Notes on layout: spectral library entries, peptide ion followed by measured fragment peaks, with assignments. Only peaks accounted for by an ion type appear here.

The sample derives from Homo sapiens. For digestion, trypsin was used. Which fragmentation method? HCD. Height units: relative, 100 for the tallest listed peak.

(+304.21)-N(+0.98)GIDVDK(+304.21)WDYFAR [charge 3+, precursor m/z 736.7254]
556.2866 [100.0] y4, 420.2419 [71.7] b1, 175.1187 [51.8] y1
120.0807 [44.6] immonium F, 305.2150 [33.1] intact tag, 136.0755 [32.4] immonium Y
705.3715 [25.3] b4, 827.4448 [20.6] b9²⁺ isotope, 919.4662 [15.0] b6
159.0914 [14.4] immonium W, 676.8920 [11.9] b7²⁺ isotope, 645.3503 [11.2] y7²⁺
676.3878 [11.1] b7²⁺, 826.9395 [10.7] b9²⁺, 562.3531 [10.7] a3
894.9653 [10.0] y12²⁺, 393.2235 [8.8] y3, 857.3876 [8.8] y6
158.0920 [8.7] y1-NH3, 671.3107 [8.4] y5, 229.1298 [7.8] y2-NH3
477.2634 [7.3] b2, 246.1562 [7.2] y2
Assignment confidence: firm